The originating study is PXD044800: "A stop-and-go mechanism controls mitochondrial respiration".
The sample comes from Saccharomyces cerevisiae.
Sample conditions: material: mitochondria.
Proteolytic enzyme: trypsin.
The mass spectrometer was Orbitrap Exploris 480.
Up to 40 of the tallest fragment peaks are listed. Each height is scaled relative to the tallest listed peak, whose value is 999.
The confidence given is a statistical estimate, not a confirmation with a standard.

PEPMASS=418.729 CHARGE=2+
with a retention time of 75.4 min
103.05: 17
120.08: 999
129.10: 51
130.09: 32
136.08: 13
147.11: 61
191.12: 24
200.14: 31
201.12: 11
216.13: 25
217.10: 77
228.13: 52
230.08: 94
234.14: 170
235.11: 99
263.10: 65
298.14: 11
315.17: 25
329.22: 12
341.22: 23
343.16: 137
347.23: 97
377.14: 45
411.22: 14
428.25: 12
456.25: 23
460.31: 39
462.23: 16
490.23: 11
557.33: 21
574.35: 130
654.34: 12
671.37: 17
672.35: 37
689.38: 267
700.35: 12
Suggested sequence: FDNLLSK
Match probability: 99%
Alternative assignments: n/a
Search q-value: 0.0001; From protein: Mitochondrial GTP/GDP carrier protein 1 (GGC1, P38988); Organism: Saccharomyces cerevisiae; Measured neutral mass: 835.443 Da; Order not fixed by the main ion series: none
Ions assigned: {"imm. F": 120.08, "y1-H2O": 129.10, "y1-NH3": 130.09, "y1": 147.11, "NL-CO internal": 200.14, "LS internal": 201.12, "y2-H2O": 216.13, "NL internal": 228.13, "DN internal": 230.08, "y2": 234.14, "a2": 235.11, "b2": 263.10, "y3-H2O": 329.22, "NLL internal": 341.22, "DNL internal": 343.16, "y3": 347.23, "b3": 377.14, "NLLS internal": 428.25, "DNLL internal": 456.25, "y4": 460.31, "a4": 462.23, "b4": 490.23, "y5-NH3": 557.33, "y5": 574.35, "y6-H2O": 671.37, "y6-NH3": 672.35, "y6": 689.38}